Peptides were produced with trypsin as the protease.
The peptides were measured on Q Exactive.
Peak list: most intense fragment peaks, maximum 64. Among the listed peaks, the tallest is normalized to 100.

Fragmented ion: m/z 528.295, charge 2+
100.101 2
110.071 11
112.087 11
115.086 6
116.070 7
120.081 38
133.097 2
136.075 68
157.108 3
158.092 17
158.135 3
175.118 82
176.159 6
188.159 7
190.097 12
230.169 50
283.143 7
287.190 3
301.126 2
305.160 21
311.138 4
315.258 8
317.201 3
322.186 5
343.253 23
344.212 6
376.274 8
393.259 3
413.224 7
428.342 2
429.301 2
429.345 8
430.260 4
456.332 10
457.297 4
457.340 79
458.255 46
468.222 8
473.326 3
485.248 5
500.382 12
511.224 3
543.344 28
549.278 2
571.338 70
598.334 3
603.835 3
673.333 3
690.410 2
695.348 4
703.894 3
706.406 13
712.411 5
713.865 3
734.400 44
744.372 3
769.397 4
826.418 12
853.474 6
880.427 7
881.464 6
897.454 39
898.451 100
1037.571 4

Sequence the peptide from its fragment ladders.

The precursor sits at m/z 528.295 with charge 2+, so the neutral mass is 1054.575 Da.

y series read C-terminus first; origin at water plus a proton (19.018):
y1 175.118: +156.100 = R
y2 322.186: +147.068 = F
y3 485.248: +163.062 = Y
y4 598.334: +113.086 = L/I
y6 769.397: +171.063 = maybe G + N; order not shown
Last y ion to MH+: 286.19 = G with the terminal +229.16

b-ion ladder, read starting at the N-terminus, from a single proton (1.007):
b1 287.190: +286.183 = G with the terminal +229.16
b2 344.212: +57.022 = G
b3 458.255: +114.043 = N
b4 571.338: +113.083 = L/I
b5 734.400: +163.062 = Y
b6 881.464: +147.064 = F
From the last b ion to the whole peptide (MH+, less water): 156.11 = R

It matches (tmt)-GGNIYFR, which is 1054.576 Da by calculation. These steps cannot tell L from I.

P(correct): 99%
Marked peaks:
* 112.087 = immonium R-NH3
* 120.081 = immonium F
* 136.075 = immonium Y
* 157.108 = y1-H2O
* 158.092 = y1-NH3
* 175.118 = y1
* 230.169 = intact tag
* 283.143 = YF-CO internal
* 287.190 = b1
* 305.160 = y2-NH3
* 311.138 = YF internal
* 322.186 = y2
* 344.212 = b2
* 430.260 = a3
* 458.255 = b3
* 468.222 = y3-NH3
* 485.248 = y3
* 543.344 = a4
* 571.338 = b4
* 598.334 = y4
* 695.348 = y5-NH3
* 706.406 = a5
* 734.400 = b5
* 769.397 = y6
* 853.474 = a6
* 881.464 = b6